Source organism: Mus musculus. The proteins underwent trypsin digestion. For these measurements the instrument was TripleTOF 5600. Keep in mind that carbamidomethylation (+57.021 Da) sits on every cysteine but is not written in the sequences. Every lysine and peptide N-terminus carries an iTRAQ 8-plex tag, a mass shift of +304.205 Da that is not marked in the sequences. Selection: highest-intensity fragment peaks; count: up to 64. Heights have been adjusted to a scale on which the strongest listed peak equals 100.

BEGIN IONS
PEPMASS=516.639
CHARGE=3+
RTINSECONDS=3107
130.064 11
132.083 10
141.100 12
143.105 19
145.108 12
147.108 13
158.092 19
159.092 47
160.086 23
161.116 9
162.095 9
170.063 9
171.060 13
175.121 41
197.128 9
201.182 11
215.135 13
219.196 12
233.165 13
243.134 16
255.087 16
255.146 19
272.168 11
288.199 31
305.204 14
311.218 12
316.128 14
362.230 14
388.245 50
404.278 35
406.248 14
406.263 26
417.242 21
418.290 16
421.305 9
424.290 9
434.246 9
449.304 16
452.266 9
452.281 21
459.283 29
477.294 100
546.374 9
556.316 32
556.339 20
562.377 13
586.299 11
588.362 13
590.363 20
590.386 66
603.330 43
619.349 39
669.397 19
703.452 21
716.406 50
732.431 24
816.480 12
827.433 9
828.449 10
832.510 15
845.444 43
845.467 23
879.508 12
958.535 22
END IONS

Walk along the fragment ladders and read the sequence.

The 3+ precursor at m/z 516.639 corresponds to a neutral mass of 1546.895 Da.

y-ion ladder, read starting at the C-terminus, from H2O plus a proton (19.018):
y1 175.121: +156.103 = R
y2 288.199: +113.078 = L/I
y3 417.242: +129.043 = E
y4 603.330: +186.088 = W
y5 716.406: +113.076 = L/I
y6 845.444: +129.038 = E
y7 958.535: +113.091 = L/I
From: last y ion; to: whole peptide (MH+); difference: 589.37 = tentatively E + R, or V + W, after taking off the terminal +304.21, order unknown

b ions: N-terminus first, starting mass one proton (1.007):
b1 406.263: +405.256 = T with the terminal +304.21
b2 477.294: +71.031 = A
b3 590.386: +113.092 = L/I
b4 703.452: +113.066 = L/I
b5 832.510: +129.058 = E

The sequence assigned to this spectrum is TALLELWELR, and its computed mass is 1546.903 Da. The steps do not tell L from I, so the letters chosen there are not shown by the ladders.

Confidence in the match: 99%
Peak labels: 158.092 (y1-NH3); 159.092 (immonium W); 175.121 (y1); 243.134 (int. LE); 288.199 (y2); 316.128 (int. WE); 406.263 (b1); 417.242 (y3); 449.304 (a2); 459.283 (b2-H2O); 477.294 (b2); 562.377 (a3); 586.299 (y4-NH3); 590.386 (b3); 603.330 (y4); 703.452 (b4); 716.406 (y5); 827.433 (y6-H2O); 832.510 (b5); 845.444 (y6); 958.535 (y7)